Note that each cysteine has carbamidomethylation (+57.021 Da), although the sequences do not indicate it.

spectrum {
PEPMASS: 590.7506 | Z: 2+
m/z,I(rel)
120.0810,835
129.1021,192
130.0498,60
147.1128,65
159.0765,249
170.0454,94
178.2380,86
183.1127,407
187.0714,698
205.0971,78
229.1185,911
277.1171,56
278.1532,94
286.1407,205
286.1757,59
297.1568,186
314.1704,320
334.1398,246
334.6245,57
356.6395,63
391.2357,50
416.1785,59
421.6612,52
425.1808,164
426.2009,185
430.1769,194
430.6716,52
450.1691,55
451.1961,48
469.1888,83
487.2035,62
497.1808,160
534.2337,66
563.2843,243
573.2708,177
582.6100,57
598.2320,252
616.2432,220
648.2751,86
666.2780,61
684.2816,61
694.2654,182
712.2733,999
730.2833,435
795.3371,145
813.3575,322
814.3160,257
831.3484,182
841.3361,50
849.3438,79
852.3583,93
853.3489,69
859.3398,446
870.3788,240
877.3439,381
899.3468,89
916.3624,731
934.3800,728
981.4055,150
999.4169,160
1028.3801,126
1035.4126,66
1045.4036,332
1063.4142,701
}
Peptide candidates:
* ETM[Oxidation]HTNFGEV - 0.98
Precursor mass error: +0.0 ppm
Protein match: Ubiquitin thioesterase OTU (LOC113500546, A0A7E5W907)
Protein positions: 302-311
Species: Trichoplusia ni
Observed mass: 1179.487 Da
Order not shown by the fragments: E1-T5
Ion assignments: 616.24 (b5); 730.28 (b6); 877.34 (b7); 934.38 (b8); 1063.41 (b9); 229.12 (y2-H2O); 286.14 (y3-H2O); 451.20 (b4-CH4SO); 497.18 (b4-H2O); 598.23 (b5-H2O); 712.27 (b6-H2O); 356.64 (b6-H2O++); 813.36 (b7-CH4SO); 859.34 (b7-H2O); 430.18 (b7-H2O++); 430.67 (b7-NH3++); 870.38 (b8-CH4SO); 916.36 (b8-H2O); 999.42 (b9-CH4SO); 1045.40 (b9-H2O); 159.08 (int. GE-CO); 187.07 (int. GE); 205.10 (int. FG); 334.14 (int. FGE); 120.08 (Imm-F)

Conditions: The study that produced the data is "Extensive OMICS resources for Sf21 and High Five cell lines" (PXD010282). The study covers Spodoptera frugiperda and Trichoplusia ni. Recorded for this sample: strain: High Five; material: cells; extract: tryptic peptides, high pH reversed-phase prefractionated; method: MaxQuant Andromeda peak list, HCD FTMS. The protein sample was treated with trypsin for digestion. Fragment peaks have been charge-reduced to 1+ wherever their charge could be determined.